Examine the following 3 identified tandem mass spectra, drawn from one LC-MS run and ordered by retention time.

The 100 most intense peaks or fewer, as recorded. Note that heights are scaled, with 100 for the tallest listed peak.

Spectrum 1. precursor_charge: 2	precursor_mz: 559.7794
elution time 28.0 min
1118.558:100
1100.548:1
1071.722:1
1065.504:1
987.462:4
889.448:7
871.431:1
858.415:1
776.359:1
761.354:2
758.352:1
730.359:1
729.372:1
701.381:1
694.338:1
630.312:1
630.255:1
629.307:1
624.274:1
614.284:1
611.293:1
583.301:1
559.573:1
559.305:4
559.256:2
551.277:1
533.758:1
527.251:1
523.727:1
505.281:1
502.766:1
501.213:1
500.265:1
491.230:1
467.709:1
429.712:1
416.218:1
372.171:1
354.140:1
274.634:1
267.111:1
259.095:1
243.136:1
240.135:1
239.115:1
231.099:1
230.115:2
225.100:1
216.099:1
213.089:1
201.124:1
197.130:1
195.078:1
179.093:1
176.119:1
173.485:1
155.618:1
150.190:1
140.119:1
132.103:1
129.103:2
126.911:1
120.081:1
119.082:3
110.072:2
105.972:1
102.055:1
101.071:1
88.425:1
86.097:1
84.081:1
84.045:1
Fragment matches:
84.045: immonium E-H2O
84.081: immonium K-NH3
86.097: immonium L/I
101.071: immonium Q
102.055: immonium E
110.072: immonium H
120.081: immonium F
132.103: y1
213.089: b2-NH3
230.115: b2
243.136: y2-H2O
372.171: y6-H2O^2+
429.712: b7^2+
505.281: b4
527.251: y4
614.284: y5
701.381: a6
729.372: b6
761.354: y6
858.415: b7
871.431: y7-H2O
889.448: y7
987.462: b8
1118.558: precursor
Sequence: TQKFSHEEI
How sure: good, 90%
Mods: none
Mass error: +3.4 ppm
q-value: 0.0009
From protein: Fructose-bisphosphate aldolase A (ALDOA, P04075)

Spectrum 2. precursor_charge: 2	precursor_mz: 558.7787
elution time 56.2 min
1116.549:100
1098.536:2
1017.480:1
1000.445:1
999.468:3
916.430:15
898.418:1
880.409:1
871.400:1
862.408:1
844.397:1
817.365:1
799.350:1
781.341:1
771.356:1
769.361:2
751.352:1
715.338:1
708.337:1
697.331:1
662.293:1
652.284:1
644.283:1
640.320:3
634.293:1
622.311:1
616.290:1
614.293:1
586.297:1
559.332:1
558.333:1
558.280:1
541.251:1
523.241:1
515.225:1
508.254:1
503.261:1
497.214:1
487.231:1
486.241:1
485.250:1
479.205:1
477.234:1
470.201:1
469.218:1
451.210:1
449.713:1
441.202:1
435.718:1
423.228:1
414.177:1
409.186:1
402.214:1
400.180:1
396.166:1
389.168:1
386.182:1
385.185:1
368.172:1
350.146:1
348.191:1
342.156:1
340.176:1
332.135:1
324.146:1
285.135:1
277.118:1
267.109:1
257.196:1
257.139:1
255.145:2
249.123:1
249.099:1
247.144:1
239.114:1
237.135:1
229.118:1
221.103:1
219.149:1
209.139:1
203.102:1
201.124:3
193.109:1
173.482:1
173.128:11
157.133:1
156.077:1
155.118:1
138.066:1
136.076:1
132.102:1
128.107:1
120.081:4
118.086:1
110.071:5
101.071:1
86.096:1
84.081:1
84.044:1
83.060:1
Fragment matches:
84.044: immonium E-H2O
110.071: immonium H
118.086: y1
120.081: immonium F
173.128: a2
201.124: b2
237.135: y2-H2O
255.145: y2
348.191: b3
368.172: int HTF-H2O
385.185: y6^2+
386.182: int HTF
396.166: int FEH-H2O
402.214: y3
414.177: int FEH
449.713: y7-H2O^2+
477.234: b4
485.250: y4-H2O
503.261: y4
508.254: y8^2+
515.225: int FEHT
523.241: int HTFH
586.297: a5
614.293: b5
622.311: y5-H2O
640.320: y5
697.331: b6-H2O
715.338: b6
751.352: y6-H2O
769.361: y6
844.397: b7-H2O
862.408: b7
898.418: y7-H2O
916.430: y7
999.468: b8
1116.549: precursor
Sequence: TVFEHTFHV
How sure: firm, 99%
Mods: none
Mass error: +2.6 ppm
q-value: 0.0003
From protein: Glycine--tRNA ligase (GARS1, P41250)

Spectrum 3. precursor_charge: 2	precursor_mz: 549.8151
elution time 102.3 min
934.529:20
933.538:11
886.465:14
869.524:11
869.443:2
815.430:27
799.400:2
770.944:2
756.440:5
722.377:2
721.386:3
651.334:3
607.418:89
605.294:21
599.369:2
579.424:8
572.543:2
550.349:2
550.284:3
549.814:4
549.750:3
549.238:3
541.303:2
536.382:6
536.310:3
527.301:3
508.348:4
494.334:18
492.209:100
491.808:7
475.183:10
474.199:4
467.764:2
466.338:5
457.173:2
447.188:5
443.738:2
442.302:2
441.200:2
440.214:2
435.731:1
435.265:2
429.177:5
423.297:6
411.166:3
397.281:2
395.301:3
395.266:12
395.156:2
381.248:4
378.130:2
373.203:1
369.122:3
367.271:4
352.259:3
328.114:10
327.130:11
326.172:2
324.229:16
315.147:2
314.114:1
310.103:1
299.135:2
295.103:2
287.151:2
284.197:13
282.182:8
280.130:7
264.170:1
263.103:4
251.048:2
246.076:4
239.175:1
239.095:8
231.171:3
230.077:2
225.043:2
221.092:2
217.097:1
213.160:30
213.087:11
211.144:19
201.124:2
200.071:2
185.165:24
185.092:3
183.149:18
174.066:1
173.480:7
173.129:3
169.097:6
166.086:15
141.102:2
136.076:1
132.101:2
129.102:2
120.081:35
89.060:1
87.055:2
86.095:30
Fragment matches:
86.095: immonium L/I
87.055: immonium N
120.081: immonium F
141.102: int AP-CO
166.086: y1
169.097: int AP
183.149: int PI-CO
185.092: int PD-CO
185.165: a2
211.144: int PI
213.087: int PD
213.160: b2
230.077: int DN
263.103: y2-NH3
280.130: y2
282.182: int LAP
284.197: b3
324.229: int PIL
326.172: int LPD
327.130: int PDN
378.130: y3-NH3
381.248: b4
395.156: y3
395.266: int LAPI
440.214: int LPDN
466.338: a5
474.199: y4-H2O
475.183: y4-NH3
492.209: y4
494.334: b5
536.310: int PILPD
541.303: precursor-NH3^2+
549.814: precursor^2+
579.424: a6
605.294: y5
607.418: b6
815.430: y7
869.443: y8-NH3
886.465: y8
933.538: b9
Sequence: VLAPILPDNF
How sure: firm, 99%
Mods: none
Mass error: +3.2 ppm
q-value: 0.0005
From protein: Inner centromere protein (INCENP, Q9NQS7)

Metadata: The sample material stems from Homo sapiens. Enzyme: none (no digestion step). The data come from Orbitrap Fusion.